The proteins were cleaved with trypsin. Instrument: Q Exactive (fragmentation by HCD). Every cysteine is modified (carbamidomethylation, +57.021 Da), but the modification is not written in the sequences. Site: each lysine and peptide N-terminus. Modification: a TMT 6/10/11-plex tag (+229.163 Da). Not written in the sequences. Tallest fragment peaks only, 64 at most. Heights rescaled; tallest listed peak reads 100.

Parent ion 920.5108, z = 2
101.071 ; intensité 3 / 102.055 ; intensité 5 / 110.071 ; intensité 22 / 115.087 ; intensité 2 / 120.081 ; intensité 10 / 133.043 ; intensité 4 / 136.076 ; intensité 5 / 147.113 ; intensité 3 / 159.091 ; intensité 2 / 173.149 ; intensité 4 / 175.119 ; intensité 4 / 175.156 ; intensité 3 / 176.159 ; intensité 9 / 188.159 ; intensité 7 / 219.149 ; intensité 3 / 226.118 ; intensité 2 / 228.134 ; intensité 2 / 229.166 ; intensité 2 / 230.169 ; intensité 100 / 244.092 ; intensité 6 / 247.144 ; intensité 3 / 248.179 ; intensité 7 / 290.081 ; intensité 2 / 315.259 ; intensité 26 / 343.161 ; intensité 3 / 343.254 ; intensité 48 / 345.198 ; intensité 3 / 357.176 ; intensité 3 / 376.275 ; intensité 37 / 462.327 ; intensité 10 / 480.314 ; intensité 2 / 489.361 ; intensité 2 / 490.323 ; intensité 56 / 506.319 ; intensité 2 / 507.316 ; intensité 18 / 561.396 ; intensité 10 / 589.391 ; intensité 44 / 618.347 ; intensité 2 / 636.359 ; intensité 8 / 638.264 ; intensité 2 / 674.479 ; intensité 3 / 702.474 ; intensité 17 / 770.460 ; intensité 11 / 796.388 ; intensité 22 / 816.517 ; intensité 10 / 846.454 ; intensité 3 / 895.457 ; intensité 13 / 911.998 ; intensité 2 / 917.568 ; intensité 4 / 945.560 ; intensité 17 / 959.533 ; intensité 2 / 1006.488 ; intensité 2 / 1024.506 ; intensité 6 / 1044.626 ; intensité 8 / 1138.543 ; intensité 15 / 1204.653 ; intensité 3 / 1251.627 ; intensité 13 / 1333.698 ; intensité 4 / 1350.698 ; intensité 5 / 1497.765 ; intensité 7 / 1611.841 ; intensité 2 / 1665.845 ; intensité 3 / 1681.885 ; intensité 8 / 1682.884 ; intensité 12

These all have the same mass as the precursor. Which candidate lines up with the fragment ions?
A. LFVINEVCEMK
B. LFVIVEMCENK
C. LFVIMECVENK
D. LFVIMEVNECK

Answer: A

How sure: very strong
Identified fragments:
| m/z | ion |
|---|---|
| 376.275 | y1+ |
| 507.316 | y2+ |
| 636.359 | y3+ |
| 796.388 | y4+ |
| 895.457 | y5+ |
| 1024.506 | y6+ |
| 1138.543 | y7+ |
| 1251.627 | y8+ |
| 1350.698 | y9+ |
| 1497.765 | y10+ |
| 343.254 | b1+ |
| 490.323 | b2+ |
| 589.391 | b3+ |
| 702.474 | b4+ |
| 816.517 | b5+ |
| 945.560 | b6+ |
| 1044.626 | b7+ |
| 1204.653 | b8+ |
| 1333.698 | b9+ |
| 618.347 | y3-H2O+ |
| 1006.488 | y6-H2O+ |
| 315.259 | a1+ |
| 462.327 | a2+ |
| 561.396 | a3+ |
| 674.479 | a4+ |
| 917.568 | a6+ |
| 911.998 | prec-NH3++ |
| 219.149 | internal FV-CO |
| 228.134 | internal IN |
| 244.092 | internal NE |
| 247.144 | internal FV |
| 290.081 | internal CE |
| 343.161 | internal NEV |
| 357.176 | internal INE |
| 102.055 | immonium E |
| 120.081 | immonium F |
| 133.043 | immonium C(cam) |
| 230.169 | cleaved tag |